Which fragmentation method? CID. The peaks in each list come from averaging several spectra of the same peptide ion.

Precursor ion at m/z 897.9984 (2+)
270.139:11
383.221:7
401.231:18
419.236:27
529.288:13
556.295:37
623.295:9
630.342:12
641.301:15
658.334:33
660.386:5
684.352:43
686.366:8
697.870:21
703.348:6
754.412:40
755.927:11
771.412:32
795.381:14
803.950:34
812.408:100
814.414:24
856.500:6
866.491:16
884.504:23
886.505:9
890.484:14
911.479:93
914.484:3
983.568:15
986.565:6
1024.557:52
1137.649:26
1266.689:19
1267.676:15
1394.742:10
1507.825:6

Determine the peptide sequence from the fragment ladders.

The neutral mass calculated from the precursor m/z 897.9984 and charge 2+ is 1793.982 Da.

y ladder from the C-terminus, baseline water + proton = 19.018:
y(n) 419.236: +400.218 = a gap of unknown composition
y(n) 556.295: +137.059 = H
y(n) 684.352: +128.057 = Q
y(n) 812.408: +128.056 = Q
y(n) 911.479: +99.071 = V
y(n) 1024.557: +113.078 = L/I
y(n) 1137.649: +113.092 = L/I
y(n) 1266.689: +129.040 = E
y(n) 1394.742: +128.053 = Q
y(n) 1507.825: +113.083 = L/I
Step from the last y ion to MH+: 287.16 = a gap of unknown composition

b ladder, read from the N-terminal end, beginning with a proton (1.007):
b(n) 401.231: +400.224 = a gap of unknown composition
b(n) 529.288: +128.057 = Q
b(n) 658.334: +129.046 = E
b(n) 771.412: +113.078 = L/I
b(n) 884.504: +113.092 = L/I
b(n) 983.568: +99.064 = V

That gives [287.16 Da]LQELLVQQH[400.218 Da]; these steps do not settle the rest. Read L as L or I.

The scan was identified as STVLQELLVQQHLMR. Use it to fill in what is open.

287.16: STV, 287.148 by calculation
400.218: LMR, 400.226 by calculation
The whole peptide comes to 1793.982 Da, against 1793.982 measured.

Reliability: 0.99
Fragment assignments:
mz,ion
419.236,y3
556.295,y4
684.352,y5
812.408,y6
911.479,y7
1024.557,y8
1137.649,y9
1266.689,y10
1394.742,y11
697.870,y11²⁺
1507.825,y12
754.412,y12²⁺
803.950,y13²⁺
401.231,b4
529.288,b5
658.334,b6
771.412,b7
884.504,b8
983.568,b9
795.381,y6-NH3
270.139,b3-H2O
383.221,b4-H2O
641.301,b6-NH3
866.491,b8-H2O
630.342,a6
856.500,a8
1267.676,y10 iso1